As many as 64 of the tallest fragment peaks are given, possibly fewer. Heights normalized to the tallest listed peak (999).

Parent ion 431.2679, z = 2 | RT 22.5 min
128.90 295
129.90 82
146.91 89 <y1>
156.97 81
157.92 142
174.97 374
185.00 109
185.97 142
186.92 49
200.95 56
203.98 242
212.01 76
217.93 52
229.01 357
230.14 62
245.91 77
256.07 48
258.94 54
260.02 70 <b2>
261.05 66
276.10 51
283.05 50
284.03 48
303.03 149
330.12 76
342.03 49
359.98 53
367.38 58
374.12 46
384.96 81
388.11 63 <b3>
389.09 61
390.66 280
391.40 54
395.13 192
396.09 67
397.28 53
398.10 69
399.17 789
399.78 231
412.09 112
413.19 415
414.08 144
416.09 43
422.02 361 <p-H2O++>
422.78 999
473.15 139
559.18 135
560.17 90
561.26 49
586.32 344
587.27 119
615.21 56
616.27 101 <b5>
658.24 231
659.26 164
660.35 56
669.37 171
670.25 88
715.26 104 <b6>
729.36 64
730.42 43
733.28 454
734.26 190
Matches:
  MKKIDVK	low
Precursor neutral mass: 860.521 Da

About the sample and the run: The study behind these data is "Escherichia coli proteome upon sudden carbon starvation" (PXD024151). The sample analysed here came from Escherichia coli. Conditions of this sample: material: cells. Proteolysis: trypsin. Fragmentation was carried out by CID, with LTQ Orbitrap Elite as the instrument. Fragment tolerance: 0.5 m/z.